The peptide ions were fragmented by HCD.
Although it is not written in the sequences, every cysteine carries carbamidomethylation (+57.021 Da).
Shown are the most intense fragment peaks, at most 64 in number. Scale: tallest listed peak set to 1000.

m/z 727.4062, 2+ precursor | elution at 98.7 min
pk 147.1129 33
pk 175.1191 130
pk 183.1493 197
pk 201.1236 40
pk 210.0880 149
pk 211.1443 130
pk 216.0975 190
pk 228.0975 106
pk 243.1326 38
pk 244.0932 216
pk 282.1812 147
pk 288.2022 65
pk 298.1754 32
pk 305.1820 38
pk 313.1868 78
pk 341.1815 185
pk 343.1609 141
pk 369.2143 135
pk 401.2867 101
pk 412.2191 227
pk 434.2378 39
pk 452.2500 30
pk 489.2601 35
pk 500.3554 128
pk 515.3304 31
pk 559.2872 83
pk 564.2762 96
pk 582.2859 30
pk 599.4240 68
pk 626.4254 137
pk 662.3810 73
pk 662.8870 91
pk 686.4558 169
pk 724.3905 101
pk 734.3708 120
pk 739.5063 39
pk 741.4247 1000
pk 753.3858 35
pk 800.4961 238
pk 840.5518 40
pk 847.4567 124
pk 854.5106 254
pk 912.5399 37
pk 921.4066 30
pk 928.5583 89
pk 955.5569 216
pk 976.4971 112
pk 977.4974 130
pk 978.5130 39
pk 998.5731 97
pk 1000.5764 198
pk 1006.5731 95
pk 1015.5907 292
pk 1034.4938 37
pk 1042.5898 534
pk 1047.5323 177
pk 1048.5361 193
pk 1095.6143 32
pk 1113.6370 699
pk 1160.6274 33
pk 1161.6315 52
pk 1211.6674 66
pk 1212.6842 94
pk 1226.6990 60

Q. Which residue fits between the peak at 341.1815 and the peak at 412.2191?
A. Between the peaks lies a gap of 71.0376, matching alanine (A), for which the residue mass is 71.0371.

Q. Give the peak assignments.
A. {"175.1191": "y1 +R", "515.3304": "y4 +LVQ", "741.4247": "y6 +PE", "854.5106": "y7 +L", "955.5569": "y8 +T", "1042.5898": "y9 +S", "662.3810": "y12 2+ +PIA", "228.0975": "b2 +[+43.0058]-SP", "341.1815": "b3 +I", "412.2191": "b4 +A", "1095.6143": "y10-H2O", "210.0880": "b2-H2O", "582.2859": "b6-H2O", "313.1868": "a3", "183.1493": "PI-CO internal", "211.1443": "PI internal", "243.1326": "EL internal", "282.1812": "PIA internal", "369.2143": "PIAS internal", "662.8870": "y12 2+ 13C"}

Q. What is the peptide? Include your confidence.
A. [+43.0058]-SPIASTLPELVQR, probability 99%

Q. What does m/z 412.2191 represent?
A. m/z 412.2191 is due to b4, that is, the first 4 residues (SPIA), charge 1+.